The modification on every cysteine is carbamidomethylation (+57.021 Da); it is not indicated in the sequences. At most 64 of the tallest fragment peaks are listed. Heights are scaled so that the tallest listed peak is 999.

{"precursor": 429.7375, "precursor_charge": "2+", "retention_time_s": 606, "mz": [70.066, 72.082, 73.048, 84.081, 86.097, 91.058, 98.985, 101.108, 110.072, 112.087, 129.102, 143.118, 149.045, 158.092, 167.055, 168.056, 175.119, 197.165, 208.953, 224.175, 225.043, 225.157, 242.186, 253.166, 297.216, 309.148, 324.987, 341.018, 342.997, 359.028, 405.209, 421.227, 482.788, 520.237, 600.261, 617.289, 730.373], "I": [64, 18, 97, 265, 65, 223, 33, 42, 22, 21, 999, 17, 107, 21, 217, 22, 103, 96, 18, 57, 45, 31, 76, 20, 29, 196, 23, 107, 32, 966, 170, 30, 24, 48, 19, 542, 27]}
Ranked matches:
1) KLPDTER 99%
Formula: C36H63N11O13 | Precursor mass error: -0.3 ppm | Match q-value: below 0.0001 | Source protein: Ribonuclease E (FRAAL1923, Q0RPG0) | Organism: Frankia alni | Stretches of unproven order: T5-E6
Identified fragments: 617.29 = y5, 84.08 = imm(K-NH3), 309.15 = y5++, 405.21 = y3, 175.12 = y1, 242.19 = b2, 86.10 = imm(L/I), 70.07 = imm(P), 224.18 = b2-H2O, 520.24 = y4, 101.11 = a1, 225.16 = b2-NH3, 421.23 = precursor-NH3++, 730.37 = y6, 112.09 = imm(R-NH3), 158.09 = y1-NH3, 600.26 = y5-NH3

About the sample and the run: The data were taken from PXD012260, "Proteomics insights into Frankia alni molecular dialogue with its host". Species sampled: Frankia alni ACN14a. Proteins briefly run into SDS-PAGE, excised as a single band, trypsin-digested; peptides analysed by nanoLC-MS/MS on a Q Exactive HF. Conditions of this sample: strain: ACN14a. Digestion was done with trypsin.